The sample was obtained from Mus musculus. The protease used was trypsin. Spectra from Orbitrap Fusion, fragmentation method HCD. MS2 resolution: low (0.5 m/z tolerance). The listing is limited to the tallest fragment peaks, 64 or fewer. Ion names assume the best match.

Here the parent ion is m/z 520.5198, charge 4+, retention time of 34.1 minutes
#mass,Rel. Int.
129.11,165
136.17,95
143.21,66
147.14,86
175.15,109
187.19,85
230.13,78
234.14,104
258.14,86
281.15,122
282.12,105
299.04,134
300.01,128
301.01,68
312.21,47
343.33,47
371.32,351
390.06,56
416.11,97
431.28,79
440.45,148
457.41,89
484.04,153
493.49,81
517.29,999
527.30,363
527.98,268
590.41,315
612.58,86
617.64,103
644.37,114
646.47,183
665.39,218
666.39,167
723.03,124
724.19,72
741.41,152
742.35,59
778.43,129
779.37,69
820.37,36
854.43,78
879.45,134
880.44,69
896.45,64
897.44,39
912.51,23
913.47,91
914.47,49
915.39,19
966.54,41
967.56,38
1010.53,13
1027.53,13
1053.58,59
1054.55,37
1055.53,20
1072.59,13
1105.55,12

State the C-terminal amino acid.
Lysine, written K.

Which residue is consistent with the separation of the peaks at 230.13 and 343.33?
The difference is 113.20, which corresponds to leucine or isoleucine (L/I), residue mass 113.08.

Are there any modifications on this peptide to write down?
No modifications to list.

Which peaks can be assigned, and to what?
147.14  y1
234.14  y2
665.39  y6
778.43  y7
879.45  y8
440.45  y8++
966.54  y9
484.04  y9++
1053.58  y10
527.30  y10++
612.58  y12++
617.64  y17+++
230.13  b2
343.33  b3
741.41  b6
371.32  b6++
913.47  b8
457.41  b8++
129.11  y1-H2O
896.45  b8-NH3
779.37  y7 isotope
880.44  y8 isotope
897.44  b8-NH3 isotope
1054.55  y10 isotope

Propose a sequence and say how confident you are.
NDLRIEDGISSTLSSKESK (confidence 0.99)

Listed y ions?
y1, y2, y6, y7, y8, y9, y10, y12 and y17.